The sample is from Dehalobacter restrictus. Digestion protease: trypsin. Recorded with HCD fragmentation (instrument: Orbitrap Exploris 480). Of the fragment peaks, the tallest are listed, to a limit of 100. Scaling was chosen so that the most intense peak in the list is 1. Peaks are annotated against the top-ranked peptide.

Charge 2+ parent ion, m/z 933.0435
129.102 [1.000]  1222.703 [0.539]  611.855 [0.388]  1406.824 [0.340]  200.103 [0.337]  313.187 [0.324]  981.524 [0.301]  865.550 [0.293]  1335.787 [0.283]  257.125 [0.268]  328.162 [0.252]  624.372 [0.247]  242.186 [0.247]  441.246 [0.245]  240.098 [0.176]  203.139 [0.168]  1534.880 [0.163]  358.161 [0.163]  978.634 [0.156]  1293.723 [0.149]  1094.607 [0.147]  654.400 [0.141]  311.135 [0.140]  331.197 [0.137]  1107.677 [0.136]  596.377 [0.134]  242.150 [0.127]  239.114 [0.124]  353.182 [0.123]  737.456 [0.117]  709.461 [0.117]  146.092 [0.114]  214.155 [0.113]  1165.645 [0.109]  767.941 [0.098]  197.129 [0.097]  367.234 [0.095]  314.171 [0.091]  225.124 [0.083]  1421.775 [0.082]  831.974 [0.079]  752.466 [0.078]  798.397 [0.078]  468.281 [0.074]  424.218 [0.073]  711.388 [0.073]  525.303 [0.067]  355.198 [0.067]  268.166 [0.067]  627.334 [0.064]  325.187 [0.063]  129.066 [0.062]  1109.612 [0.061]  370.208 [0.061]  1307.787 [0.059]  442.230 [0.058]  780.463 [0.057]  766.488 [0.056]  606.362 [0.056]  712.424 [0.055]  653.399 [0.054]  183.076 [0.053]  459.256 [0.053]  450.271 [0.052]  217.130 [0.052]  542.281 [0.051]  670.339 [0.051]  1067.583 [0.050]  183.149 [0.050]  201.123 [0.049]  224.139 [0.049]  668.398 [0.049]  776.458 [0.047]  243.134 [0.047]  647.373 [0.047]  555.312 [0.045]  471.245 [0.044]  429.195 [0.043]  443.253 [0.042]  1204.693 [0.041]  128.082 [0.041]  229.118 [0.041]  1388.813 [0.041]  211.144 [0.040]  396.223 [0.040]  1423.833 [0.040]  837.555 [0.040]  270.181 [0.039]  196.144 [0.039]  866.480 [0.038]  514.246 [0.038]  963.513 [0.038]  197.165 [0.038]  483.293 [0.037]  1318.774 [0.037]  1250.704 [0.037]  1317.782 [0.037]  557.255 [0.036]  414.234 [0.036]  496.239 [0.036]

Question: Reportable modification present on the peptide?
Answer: No reportable modification.

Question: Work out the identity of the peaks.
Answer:
ion	m/z
y2 +LA	203.139
y3 +Q	331.197
y4 +Q	459.256
b2 +IK	242.186
b6	596.377
b7 +L	709.461
b8 +G	766.488
b9 +V	865.550
b10 +L	978.634
b11 +E	1107.677
b12 +D	1222.703
b12²⁺	611.855
b13 +I	1335.787
b13²⁺	668.398
b14 +A	1406.824
b15 +Q	1534.880
b15²⁺	767.941
b16²⁺ +Q	831.974
y3-H2O	313.187
y3-NH3	314.171
y4-H2O	441.246
y4-NH3	442.230
b12-H2O	1204.693
b13-H2O	1317.782
b14-H2O	1388.813
a9	837.555
a13	1307.787
internal PLG	268.166
internal LGV	270.181
internal AQQ	328.162
internal PLGS	355.198
internal LED	358.161
internal QQL	370.208
internal EDIA	429.195
internal PLGSL	468.281
internal LEDI	471.245
internal PLGSLG	525.303
b13-H2O M+1	1318.774

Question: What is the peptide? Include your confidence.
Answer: IKPLGSLGVLEDIAQQLA - 99%

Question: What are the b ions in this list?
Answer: b2, b6, b7, b8, b9, b10, b11, b12, b13, b14, b15 and b16.